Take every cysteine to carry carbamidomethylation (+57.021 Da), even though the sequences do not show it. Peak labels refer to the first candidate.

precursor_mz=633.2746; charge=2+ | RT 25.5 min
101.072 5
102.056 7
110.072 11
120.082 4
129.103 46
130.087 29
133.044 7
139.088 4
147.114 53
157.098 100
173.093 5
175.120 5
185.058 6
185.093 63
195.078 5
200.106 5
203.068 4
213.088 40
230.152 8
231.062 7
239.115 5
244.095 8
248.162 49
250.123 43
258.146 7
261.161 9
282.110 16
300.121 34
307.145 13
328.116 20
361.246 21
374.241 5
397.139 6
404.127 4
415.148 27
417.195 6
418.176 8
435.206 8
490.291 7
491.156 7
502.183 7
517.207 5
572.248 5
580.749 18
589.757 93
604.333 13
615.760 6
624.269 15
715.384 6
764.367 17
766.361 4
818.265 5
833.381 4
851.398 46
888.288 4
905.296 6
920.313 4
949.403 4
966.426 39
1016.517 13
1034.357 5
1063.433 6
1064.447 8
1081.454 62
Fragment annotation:
* 157.098 = a_2
* 589.757 = y_10^2+
* 185.093 = b_2
* 1081.454 = y_9
* 147.114 = y_1
* 248.162 = y_2
* 129.103 = y_1-H2O
* 851.398 = y_7
* 213.088 = int(PD)
* 966.426 = y_8
* 300.121 = b_3
* 130.087 = y_1-NH3
* 415.148 = b_4
* 361.246 = y_3
* 328.116 = int(PDD)
* 580.749 = y_10-H2O^2+
* 764.367 = y_6
* 282.110 = b_3-H2O
* 624.269 = precursor-H2O^2+
* 604.333 = y_5
* 244.095 = int(NQ(+0.98))
* 230.152 = y_2-H2O
* 491.156 = int(SCNQ(+0.98))
* 133.044 = C(cam) immonium
* 231.062 = int(DD)
* 490.291 = y_4
* 502.183 = b_5
* 417.195 = y_7-H2O^2+
* 1063.433 = y_9-H2O
* 185.058 = int(DS-H2O)
* 397.139 = b_4-H2O
* 905.296 = b_8
* 517.207 = int(CNQ(+0.98)L)
* 404.127 = int(CNQ(+0.98))
* 833.381 = y_7-H2O
* 949.403 = y_8-NH3
* 203.068 = int(DS)
Sequence: SPDDSCNQ(+0.98)LTK
Confidence: fairly confident, 95%
Next best: SPDDSCN(+0.98)QLTK [doubtful, 5%]
Same sequence; the site is what is uncertain.
Modified residues: deamidation on Q8; Chemical formula: C49H80N14O23S; Calculated monoisotopic mass: 1264.5241 Da; From protein: Glycogen [starch] synthase, liver (GYS2, P54840); Protein positions: 559-569; Organism: Homo sapiens; Observed mass: 1264.535 Da

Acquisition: The sample material stems from Homo sapiens. Experimental condition: method: Q Exactive, LC-MS/MS. Proteins were proteolysed with trypsin. Which fragmentation method? HCD.